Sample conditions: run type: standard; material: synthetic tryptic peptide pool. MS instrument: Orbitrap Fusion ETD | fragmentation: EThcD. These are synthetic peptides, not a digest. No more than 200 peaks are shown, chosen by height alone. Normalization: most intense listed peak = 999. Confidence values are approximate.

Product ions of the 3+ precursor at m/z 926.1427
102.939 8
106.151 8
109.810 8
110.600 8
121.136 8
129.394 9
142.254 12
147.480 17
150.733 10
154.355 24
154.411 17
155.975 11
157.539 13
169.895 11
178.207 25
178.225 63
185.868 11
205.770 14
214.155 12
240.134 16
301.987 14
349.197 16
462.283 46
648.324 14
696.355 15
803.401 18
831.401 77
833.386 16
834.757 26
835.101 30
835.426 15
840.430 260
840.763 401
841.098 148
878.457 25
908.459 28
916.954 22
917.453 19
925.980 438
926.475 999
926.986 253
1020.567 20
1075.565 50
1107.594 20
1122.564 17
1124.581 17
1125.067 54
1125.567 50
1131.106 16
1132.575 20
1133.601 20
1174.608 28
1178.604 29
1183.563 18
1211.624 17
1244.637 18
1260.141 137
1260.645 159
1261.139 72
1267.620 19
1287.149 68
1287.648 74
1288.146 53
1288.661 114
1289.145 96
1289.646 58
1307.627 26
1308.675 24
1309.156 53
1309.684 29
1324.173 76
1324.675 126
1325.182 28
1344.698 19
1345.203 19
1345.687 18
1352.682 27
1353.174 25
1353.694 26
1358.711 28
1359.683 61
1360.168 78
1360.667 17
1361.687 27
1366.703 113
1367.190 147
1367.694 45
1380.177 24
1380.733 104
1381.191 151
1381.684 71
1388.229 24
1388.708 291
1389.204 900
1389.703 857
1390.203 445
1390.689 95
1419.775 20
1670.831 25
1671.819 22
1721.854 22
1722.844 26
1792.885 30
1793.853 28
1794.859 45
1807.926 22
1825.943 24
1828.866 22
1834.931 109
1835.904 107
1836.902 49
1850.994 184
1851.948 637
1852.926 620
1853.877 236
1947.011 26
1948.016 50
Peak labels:
y(19)^2: 1132.58
y(21)^2 +GT: 1211.62
y(22)^2 +P: 1260.14
y(22)^3: 840.43
z(3) +FAK: 349.20
z(4) +I: 462.28
z(9): 1020.57
z(10) +S: 1107.59
z(11) +H: 1244.64
z(12) +N: 1358.71
z(17): 1947.01
z(19)^2 +DW: 1124.58
z(23)^2: 1308.68
c(8): 831.40
c(11) +TVF: 1178.60
c(15): 1670.83
c(17) +SA: 1828.87
c(23)^2: 1288.66
c(24)^2 +A: 1324.17
y(20)-17^2: 1174.61
b(3)-18: 240.13
b(16)-18: 1722.84
b(17)-18: 1793.85
b(17)-17: 1794.86
prec^2: 1388.71
y(22)^3 isotope: 840.76
y(22)^3 2nd isotope: 841.10
y(22)^2 isotope: 1260.65
y(22)^2 2nd isotope: 1261.14
c(24)^2 isotope: 1324.68
c(24)^2 2nd isotope: 1325.18
prec^2 isotope: 1389.20
prec^2 2nd isotope: 1389.70
prec^2 3rd isotope: 1390.20
z(17) isotope: 1948.02
Proposed sequence: GSLPGTDWTVFQINHSAYQPVIFAK - 99%
Modified residues: none
Elemental formula: C130H190N32O36
Monoisotopic mass: 2775.4021 Da
Precursor mass error: +1.5 ppm
Backbone bonds with an ion: 15 of 24
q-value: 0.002
Stretches of unproven order: G1-S2, G5-T6, D7-W8, T9-F11, Q12-I13, Y18-V21